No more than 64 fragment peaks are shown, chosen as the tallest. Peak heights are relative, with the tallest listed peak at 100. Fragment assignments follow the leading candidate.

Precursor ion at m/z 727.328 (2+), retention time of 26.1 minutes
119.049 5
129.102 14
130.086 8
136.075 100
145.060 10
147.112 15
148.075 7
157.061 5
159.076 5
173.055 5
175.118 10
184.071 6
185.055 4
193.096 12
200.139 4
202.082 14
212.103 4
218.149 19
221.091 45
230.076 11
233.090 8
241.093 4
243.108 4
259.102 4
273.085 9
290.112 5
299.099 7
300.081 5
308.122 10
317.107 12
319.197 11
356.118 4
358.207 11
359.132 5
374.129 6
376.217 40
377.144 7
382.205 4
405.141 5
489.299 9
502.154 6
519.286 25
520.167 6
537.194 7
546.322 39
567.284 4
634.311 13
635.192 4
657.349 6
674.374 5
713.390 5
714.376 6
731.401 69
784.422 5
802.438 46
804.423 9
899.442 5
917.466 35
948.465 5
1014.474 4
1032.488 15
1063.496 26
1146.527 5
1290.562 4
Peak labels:
Y immonium 136.075
y8 731.401
y9 802.438
b2 221.091
y4 376.217
y6 546.322
y10 917.466
y2 218.149
y11 1032.488
y1 147.112
y1-H2O 129.102
SN internal 202.082
a2 193.096
SND internal 317.107
ND internal 230.076
y3 319.197
y4-H2O 358.207
b3 308.122
GS internal 145.060
y5 489.299
y1-NH3 130.086
SND-H2O internal 299.099
b5 537.194
SN-H2O internal 184.071
y7-NH3 657.349
y8-NH3 714.376
b5-NH3 520.167
GSND internal 374.129
b3-H2O 290.112
GT internal 159.076
y9-H2O 784.422
b4-NH3 405.141
y8-H2O 713.390
y7 674.374
y12 1146.527
y2-H2O 200.139
GSN-H2O internal 241.093
GQG internal 243.108
GSN internal 259.102
b6-NH3 635.192
y11-H2O 1014.474
Sequence: YGSNDN(deam)AGQGLGTAK, probability 99%
Mods: deamidation on N6
Cleavages seen: 13 of 14
Source protein: Alginate export domain-containing protein (NITMOv2_4425, A0A0K2GIM6)
Taxon: Nitrospira moscoviensis
Neutral mass: 1452.641 Da
Order not shown by the fragments: Y1-G2

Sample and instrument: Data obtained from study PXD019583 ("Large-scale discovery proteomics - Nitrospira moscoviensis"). Organism(s): Nitrospira moscoviensis. Experimental condition: run type: fraction series; strain: M-1; genome: NZ_CP011801.1; material: cells; medium: NOB mineral salts medium with nitrite; setting: membrane bioreactor, steady state; extract: soluble protein fraction, high pH reversed-phase fractionated; fraction: high pH fraction 1. The peptides result from digestion with trypsin. Which instrument? Q Exactive.